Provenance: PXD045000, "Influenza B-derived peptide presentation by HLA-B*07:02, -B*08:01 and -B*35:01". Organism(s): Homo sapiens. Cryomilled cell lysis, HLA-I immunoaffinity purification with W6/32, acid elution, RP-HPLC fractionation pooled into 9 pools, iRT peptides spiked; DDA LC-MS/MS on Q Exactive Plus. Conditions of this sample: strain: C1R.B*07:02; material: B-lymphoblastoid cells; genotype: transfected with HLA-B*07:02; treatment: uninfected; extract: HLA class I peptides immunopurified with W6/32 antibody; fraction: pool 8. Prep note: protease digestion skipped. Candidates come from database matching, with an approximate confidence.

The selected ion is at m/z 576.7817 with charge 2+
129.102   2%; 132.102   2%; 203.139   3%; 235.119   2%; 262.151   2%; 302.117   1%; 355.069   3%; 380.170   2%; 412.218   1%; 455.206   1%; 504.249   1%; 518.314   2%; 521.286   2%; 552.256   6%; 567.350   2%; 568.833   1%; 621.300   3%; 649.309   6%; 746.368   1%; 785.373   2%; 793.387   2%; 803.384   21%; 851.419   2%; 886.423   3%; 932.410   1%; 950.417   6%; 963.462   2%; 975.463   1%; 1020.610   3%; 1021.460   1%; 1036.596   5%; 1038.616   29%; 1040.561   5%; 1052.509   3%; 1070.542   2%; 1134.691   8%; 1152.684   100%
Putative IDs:
1) HPYGPPPGM[+15.9949]AL | 0.99
Mods: oxidation on M9 | Chemical formula: C53H77N13O14S | Explained intensity: 25% | Bond coverage: 8 of 10 | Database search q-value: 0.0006 | Protein match: Segment polarity protein dishevelled homolog DVL-2 (DVL2, O14641) | Position in protein: 665-675 | Taxon: Homo sapiens | Observed mass: 1151.549 Da
Annotated peaks: 132.102 = y1 | 203.139 = y2 | 504.249 = y5 | 235.119 = b2 | 455.206 = b4 | 552.256 = b5 | 649.309 = b6 | 746.368 = b7 | 803.384 = b8 | 950.417 = b9 | 1021.460 = b10 | 380.170 = b3-H2O | 785.373 = b8-H2O | 886.423 = b9-CH4SO | 932.410 = b9-H2O | 302.117 = int. PGM[+15.9949]